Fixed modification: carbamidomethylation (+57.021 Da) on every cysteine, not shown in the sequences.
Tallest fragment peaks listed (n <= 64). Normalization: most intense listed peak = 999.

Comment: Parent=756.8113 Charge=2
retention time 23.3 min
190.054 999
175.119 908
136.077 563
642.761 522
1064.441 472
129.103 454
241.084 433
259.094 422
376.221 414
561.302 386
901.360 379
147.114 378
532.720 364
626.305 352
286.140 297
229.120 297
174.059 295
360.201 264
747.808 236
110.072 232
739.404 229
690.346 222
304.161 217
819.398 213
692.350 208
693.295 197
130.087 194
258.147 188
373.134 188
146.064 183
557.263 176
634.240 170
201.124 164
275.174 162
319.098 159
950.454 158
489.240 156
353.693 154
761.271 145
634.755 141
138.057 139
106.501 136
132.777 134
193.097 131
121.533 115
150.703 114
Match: LDGYYCDHEQGR
ID confidence: 99%
Other contenders: none in contention
Formula: C63H89N19O23S
Mass error: -1.3 ppm
Bond coverage: 8 of 11
From protein: Disintegrin and metalloproteinase domain-containing protein 11 (Adam11, Q9R1V4)
Observed mass: 1511.608 Da
Labelled peaks: 175.119 (y1) | 360.201 (y3) | 489.240 (y4) | 626.305 (y5) | 901.360 (y7) | 1064.441 (y8) | 532.720 (y8^2) | 642.761 (y10^2) | 229.120 (b2) | 286.140 (b3) | 634.240 (y10-NH3^2) | 201.124 (a2) | 258.147 (a3) | 747.808 (precursor-H2O^2) | 110.072 (immonium H) | 136.077 (immonium Y)

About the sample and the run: Organism: Mus musculus. Sample details: material: brain tryptic digest; dose: 100 ng peptide injected. Digestion: trypsin. The instrument was Q Exactive, and the fragmentation method was HCD.